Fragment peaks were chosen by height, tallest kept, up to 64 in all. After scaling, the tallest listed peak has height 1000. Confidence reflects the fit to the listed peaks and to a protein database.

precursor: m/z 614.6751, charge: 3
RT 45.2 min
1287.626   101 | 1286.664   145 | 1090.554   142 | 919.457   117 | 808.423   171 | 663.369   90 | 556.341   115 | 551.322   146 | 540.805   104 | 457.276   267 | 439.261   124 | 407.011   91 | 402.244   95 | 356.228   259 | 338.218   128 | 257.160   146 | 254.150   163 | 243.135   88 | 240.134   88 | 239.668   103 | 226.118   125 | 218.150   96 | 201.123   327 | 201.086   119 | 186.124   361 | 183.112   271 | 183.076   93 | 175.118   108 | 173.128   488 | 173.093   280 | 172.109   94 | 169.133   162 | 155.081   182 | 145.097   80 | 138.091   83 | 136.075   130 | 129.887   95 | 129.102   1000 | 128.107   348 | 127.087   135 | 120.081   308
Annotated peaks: 218.150 (y2 +AK), 551.322 (y5 +FSV), 808.423 (y8 +GAE), 1090.554 (y11 +GPQ), 1286.664 (y13 +PV), 201.123 (b2 +VT), 457.276 (b5 +AGK), 556.341 (b6 +V), 129.102 (y1-H2O), 919.457 (y9-NH3), 183.112 (b2-H2O), 254.150 (b3-H2O), 439.261 (b5-H2O), 173.128 (a2), 257.160 (int. AGK), 356.228 (int. AGKV), 120.081 (immonium F)
First choice: VTAGKVPVGPQGAEFSVAK - strong
Mods: none; Elemental formula: C83H136N22O25; Intensity explained: 57%; Bonds covered: 7 of 18; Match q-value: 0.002; Precursor neutral mass: 1841.003 Da; Order not fixed by the main ion series: V1-T2, A3-K5, P7-V8, G9-Q11, G12-E14, F15-V17, A18-K19

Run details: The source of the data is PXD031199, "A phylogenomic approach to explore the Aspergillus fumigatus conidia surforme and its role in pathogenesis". The peptides result from digestion with trypsin. MS/MS acquired on Q Exactive HF.